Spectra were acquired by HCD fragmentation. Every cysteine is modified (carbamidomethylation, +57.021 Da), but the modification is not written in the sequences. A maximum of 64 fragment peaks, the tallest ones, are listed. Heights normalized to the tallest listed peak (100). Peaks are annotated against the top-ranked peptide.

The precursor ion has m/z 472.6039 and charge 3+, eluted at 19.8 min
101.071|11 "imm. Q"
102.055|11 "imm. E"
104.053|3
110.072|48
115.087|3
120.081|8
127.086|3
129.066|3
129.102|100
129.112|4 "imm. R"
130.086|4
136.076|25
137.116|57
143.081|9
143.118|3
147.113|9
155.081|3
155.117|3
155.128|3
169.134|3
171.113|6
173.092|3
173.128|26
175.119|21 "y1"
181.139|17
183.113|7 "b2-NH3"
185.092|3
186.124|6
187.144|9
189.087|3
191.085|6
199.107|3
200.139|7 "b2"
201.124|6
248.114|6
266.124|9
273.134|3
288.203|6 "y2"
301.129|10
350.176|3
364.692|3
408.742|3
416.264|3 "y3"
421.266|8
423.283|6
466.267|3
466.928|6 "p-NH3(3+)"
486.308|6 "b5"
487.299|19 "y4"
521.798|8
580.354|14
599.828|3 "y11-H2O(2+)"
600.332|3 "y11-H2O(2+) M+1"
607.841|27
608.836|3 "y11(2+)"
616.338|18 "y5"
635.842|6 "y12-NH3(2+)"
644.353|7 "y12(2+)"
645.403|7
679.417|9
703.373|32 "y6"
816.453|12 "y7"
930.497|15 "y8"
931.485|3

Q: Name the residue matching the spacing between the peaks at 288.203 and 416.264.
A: That is a gap of 128.061, so it matches glutamine (Q) (residue mass 128.059).

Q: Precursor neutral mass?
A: From (m/z − 1.00728) × 3 we get 1414.790 Da.

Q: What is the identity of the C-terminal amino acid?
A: The residue is arginine (R).

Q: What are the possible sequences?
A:
* KATGKNLSEAQLR	99%

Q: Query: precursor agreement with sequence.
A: The expected m/z is 472.6037, making the error +0.5 ppm.

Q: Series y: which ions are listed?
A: y1, y2, y3, y4, y5, y6, y7, y8, y11 and y12.